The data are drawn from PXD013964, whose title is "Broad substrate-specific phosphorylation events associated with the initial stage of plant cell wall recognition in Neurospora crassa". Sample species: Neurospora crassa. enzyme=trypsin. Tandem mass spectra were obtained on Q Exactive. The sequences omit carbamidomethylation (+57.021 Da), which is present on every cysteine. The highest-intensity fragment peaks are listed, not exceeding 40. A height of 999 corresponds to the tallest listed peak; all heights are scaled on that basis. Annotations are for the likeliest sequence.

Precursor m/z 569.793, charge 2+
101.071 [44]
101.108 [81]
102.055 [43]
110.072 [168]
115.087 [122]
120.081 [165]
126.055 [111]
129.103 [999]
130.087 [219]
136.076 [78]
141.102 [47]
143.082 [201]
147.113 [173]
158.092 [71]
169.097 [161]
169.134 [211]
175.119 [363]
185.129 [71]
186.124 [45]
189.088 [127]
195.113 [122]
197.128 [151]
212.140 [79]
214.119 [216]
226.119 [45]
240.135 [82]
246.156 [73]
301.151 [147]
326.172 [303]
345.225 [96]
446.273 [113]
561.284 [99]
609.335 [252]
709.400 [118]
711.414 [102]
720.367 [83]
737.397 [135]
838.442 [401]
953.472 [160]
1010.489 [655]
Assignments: 175.12 is y1 +R, 345.23 is y3 +GL, 446.27 is y4 +T, 609.34 is y5 +Y, 737.40 is y6 +Q, 838.44 is y7 +T, 953.47 is y8 +D, 1010.49 is y9 +G, 186.12 is b2 +KG, 301.15 is b3 +D, 158.09 is y1-17, 720.37 is y6-17, 169.10 is b2-17, 101.11 is a1, 561.28 is precursor-17^2+, 101.07 is imm Q, 136.08 is imm Y
Ranking: {"KGDTQYTGLR": 0.99}
Modifications: none
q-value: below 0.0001
Protein: Mitochondrial aspartate-glutamate transporter AGC1 (NCU01241, Q1K816)
Neutral mass: 1137.571 Da